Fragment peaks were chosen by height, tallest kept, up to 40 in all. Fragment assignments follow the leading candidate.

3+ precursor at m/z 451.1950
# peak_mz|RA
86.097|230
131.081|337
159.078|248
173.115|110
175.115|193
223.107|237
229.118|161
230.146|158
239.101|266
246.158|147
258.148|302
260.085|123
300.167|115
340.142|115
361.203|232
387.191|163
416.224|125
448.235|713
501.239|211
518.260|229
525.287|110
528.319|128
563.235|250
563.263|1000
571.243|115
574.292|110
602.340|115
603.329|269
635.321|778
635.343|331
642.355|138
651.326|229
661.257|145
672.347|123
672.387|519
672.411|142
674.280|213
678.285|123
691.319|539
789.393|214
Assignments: y2 +WR = 361.203; y3 +S = 448.235; y4 +D = 563.263; y5 +Q = 691.319; b2 +SA = 159.078; b3 +V = 258.148; b4 +E = 387.191; b5 +N = 501.239; b6 +C[Carbamidomethyl] = 661.257; a2 = 131.081; internal-VE = 229.118
Suggested sequence: SAVENC[Carbamidomethyl]QDSWR [confident]
Mods: carbamidomethylation on C6; Formula: C54H82N18O21S; Calculated mass: 1350.5623 Da; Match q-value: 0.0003; Measured neutral mass: 1350.563 Da; Residues the ladder does not order: S1-A2, W10-R11

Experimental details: The sample was sourced from Homo sapiens. Enzymatic digestion was performed using trypsin. Which instrument? TripleTOF 5600.